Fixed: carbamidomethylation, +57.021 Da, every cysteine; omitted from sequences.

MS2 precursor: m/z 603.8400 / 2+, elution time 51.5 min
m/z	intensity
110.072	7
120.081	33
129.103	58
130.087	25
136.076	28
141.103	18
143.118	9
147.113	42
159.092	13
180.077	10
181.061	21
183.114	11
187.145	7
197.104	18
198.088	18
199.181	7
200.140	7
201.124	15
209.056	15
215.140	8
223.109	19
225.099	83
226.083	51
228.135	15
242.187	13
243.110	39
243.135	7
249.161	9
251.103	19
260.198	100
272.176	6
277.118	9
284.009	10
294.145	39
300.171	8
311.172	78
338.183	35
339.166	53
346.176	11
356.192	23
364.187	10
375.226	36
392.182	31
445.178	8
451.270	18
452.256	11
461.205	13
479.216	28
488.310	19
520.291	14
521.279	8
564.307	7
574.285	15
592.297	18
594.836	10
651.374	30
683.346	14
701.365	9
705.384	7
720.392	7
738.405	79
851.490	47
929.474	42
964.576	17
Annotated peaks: {"y(2)": 260.198, "b(2)-H2O": 225.099, "y(6)": 738.405, "y(1)-H2O": 129.103, "b(3)-NH3": 339.166, "b(2)-NH3": 226.083, "y(7)": 851.490, "b(8)-H2O": 929.474, "y(1)": 147.113, "b(2)": 243.110, "y(3)": 375.226, "b(3)-H2O": 338.183, "int. YLD": 392.182, "y(5)": 651.374, "int. SYLD": 479.216, "imm(Y)": 136.076, "y(1)-NH3": 130.087, "b(3)": 356.192, "y(4)": 488.310, "int. SY": 251.103, "int. SY-CO": 223.109, "b(4)-H2O": 451.270, "y(8)": 964.576, "int. NI": 228.135, "int. LS": 201.124, "y(2)-H2O": 242.187, "int. LS-H2O": 183.114, "b(4)-NH3": 452.256, "int. LSY-H2O": 346.176, "int. LSY": 364.187, "p-H2O^2+": 594.836, "b(6)-H2O": 701.365, "y(6)-H2O": 720.392, "int. NI-CO": 200.140}
Possible identities:
1. QNILSYLDLK | 99%
Modified residues: none | Elemental formula: C55H91N13O17 | Calculated monoisotopic mass: 1205.6656 Da | Mass error: -0.1 ppm | Explained intensity: 70% | Cleavages seen: 8 of 9 | Taxon: Homo sapiens | Observed mass: 1205.665 Da

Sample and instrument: Species: Homo sapiens. How were the ions fragmented? By HCD.